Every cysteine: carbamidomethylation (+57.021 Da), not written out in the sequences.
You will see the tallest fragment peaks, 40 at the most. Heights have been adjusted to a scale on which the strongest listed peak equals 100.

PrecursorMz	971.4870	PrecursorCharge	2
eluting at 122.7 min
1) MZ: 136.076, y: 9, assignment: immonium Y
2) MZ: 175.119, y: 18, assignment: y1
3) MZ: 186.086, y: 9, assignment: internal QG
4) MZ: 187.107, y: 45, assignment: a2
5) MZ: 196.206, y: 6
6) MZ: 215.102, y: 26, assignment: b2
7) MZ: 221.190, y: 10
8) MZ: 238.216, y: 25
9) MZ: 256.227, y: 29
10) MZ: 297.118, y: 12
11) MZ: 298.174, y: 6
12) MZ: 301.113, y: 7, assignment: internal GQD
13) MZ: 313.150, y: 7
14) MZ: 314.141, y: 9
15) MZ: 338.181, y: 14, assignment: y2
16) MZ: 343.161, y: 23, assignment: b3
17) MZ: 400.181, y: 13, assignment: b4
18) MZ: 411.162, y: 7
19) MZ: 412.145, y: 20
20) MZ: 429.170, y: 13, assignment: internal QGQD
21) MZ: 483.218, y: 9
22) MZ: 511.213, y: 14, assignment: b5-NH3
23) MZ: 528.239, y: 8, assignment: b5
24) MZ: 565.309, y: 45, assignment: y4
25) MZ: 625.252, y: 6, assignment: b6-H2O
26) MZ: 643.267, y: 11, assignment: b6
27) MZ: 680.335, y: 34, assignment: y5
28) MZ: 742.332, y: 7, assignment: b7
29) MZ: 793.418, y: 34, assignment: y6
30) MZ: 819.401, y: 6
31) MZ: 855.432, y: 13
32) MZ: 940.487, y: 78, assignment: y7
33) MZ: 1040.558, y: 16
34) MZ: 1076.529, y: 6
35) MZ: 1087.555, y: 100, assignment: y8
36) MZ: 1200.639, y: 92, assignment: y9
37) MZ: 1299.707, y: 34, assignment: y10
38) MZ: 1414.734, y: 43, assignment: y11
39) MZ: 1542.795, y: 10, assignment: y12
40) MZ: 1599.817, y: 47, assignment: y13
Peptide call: DVQGQDVLFFIDNIYR
Reliability: 99%
Not ruled out: none
Mods: none
Monoisotopic mass: 1940.9632 Da
Precursor mass error: -1.9 ppm
Matched intensity: 80%
Cleavages seen: 13 of 15
Source protein: ATP synthase subunit beta (atpD, A0ABM5M1Y4)
Location: 241-256
Species: Bacillus atrophaeus
Order not fixed by the main ion series: D1-V2, N13-I14

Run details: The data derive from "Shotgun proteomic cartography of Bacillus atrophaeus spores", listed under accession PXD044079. The sample was obtained from Bacillus atrophaeus ATCC 9372. Sample conditions: strain: ATCC 9372; material: spores; extract: SDS-PAGE single band, trypsin digest. The proteins had been digested by trypsin. What were the spectra measured on? Q Exactive HF.